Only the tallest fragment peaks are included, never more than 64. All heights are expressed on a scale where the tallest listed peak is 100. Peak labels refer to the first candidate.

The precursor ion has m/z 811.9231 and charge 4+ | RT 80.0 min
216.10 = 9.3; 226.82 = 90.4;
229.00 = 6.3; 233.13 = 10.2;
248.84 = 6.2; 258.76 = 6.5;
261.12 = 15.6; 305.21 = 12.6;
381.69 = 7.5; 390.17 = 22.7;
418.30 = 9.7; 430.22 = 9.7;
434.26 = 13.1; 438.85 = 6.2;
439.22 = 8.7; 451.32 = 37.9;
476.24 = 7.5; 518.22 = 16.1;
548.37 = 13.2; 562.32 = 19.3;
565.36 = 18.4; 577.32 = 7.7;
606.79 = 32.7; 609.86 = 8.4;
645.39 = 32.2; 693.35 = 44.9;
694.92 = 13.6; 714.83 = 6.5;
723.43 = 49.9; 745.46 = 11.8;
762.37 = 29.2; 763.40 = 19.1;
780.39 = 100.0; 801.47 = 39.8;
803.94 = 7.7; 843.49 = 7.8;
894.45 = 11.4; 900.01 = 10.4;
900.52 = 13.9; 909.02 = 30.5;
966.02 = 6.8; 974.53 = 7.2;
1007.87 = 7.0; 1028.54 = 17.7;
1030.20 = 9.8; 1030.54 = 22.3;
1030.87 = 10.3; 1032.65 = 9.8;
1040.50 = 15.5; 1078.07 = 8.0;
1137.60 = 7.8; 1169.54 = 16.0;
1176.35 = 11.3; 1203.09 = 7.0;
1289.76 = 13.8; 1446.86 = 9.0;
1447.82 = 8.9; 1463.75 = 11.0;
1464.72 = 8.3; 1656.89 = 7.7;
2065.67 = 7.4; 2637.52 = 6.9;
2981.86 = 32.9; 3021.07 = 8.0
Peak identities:
451.32  y1 +K(tmtpro)
548.37  y2 +P
1032.65  y6
609.86  y7²⁺ +W
1289.76  y8 +A
645.39  y8²⁺
694.92  y9²⁺ +V
723.43  y10²⁺ +G
801.47  y12²⁺ +GV
909.02  y14²⁺ +NT
434.26  b1 +(tmtpro)-E
562.32  b3 +AG
693.35  b4 +M
780.39  b5 +S
1040.50  b7 +PY
1169.54  b8 +E
843.49  y13-NH3²⁺
900.01  y14-H2O²⁺
900.52  y14-NH3²⁺
966.02  y15-NH3²⁺
762.37  b5-H2O
216.10  internal-NT
233.13  internal-PY-CO
261.12  internal-PY
390.17  internal-PYE
518.22  internal-PYEQ
305.21  whole tag
Suggested sequence: (tmtpro)-EAGMSPYEQMNTGVGVAWSQLRPK(tmtpro)
Est. probability: 0.99
Modified residues: a TMTpro tag on the N-terminus and a TMTpro tag on K24 | Theoretical neutral mass: 3243.6666 Da | Mass error: -1.0 ppm | Explained intensity: 56% | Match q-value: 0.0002 | Protein: Uncharacterized protein (Bd3618, Q6MHD2) | Location: 204-227 | Species: Bdellovibrio bacteriovorus | Observed mass: 3243.663 Da | Order taken from the database: A2-G3, P6-Y7, Q9-M10, N11-T12, G13-V14, S19-R22

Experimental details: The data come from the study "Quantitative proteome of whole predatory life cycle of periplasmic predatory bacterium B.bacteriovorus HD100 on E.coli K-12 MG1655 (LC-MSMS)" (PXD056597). Sample: Bdellovibrio bacteriovorus HD100. Recorded for this sample: strain: HD100 and K-12 MG1655; material: cell pellet; genotype: wild type; medium: Ca/HEPES buffer. Protease: trypsin. What were the spectra measured on? Orbitrap Fusion Lumos.